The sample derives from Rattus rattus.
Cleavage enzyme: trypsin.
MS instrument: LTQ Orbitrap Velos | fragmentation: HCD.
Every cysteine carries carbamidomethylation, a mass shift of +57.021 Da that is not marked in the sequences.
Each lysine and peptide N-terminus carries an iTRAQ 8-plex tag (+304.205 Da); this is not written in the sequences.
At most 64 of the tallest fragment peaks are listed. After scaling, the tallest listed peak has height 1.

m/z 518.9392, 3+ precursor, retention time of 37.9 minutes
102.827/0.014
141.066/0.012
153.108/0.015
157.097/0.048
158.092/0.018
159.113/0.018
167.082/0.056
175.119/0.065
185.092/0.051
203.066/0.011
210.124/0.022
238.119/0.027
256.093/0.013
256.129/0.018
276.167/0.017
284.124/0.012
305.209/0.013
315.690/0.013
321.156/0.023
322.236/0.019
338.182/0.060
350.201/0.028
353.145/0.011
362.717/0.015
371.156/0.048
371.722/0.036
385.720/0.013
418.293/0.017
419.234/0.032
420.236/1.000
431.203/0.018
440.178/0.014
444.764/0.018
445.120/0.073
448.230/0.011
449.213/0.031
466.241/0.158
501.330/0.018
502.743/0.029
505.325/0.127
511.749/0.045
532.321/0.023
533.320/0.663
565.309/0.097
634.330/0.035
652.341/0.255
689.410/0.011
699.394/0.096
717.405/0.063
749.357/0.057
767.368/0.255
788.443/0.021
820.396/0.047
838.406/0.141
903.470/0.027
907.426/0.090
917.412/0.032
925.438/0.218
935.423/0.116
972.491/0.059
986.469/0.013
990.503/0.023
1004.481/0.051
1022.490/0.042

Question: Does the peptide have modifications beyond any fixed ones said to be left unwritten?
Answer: No, there is none to report.

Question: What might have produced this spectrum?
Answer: DLPSADSVQYR
ID confidence: 0.99

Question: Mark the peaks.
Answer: 157.097 [int. PS-28], 158.092 [y1-17], 167.082 [int. PS-18], 175.119 [y1], 185.092 [int. PS], 203.066 [int. DS], 238.119 [int. PSA-18], 256.129 [int. PSA], 305.209 [cleaved tag], 321.156 [y2-17], 338.182 [y2], 371.156 [int. PSAD], 420.236 [b1], 448.230 [y3-18], 449.213 [y3-17], 466.241 [y3], 502.743 [y9-18(2+)], 505.325 [a2], 511.749 [y9(2+)], 533.320 [b2], 565.309 [y4], 634.330 [y5-18], 652.341 [y5], 689.410 [a4], 699.394 [b4-18], 717.405 [b4], 749.357 [y6-18], 767.368 [y6], 788.443 [b5], 820.396 [y7-18], 838.406 [y7], 903.470 [b6], 907.426 [y8-18], 925.438 [y8], 972.491 [b7-18], 990.503 [b7], 1004.481 [y9-18], 1022.490 [y9]

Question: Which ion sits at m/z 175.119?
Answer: m/z 175.119 represents y1, namely the last residue (R), charge 1+.

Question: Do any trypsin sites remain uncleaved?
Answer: No, none.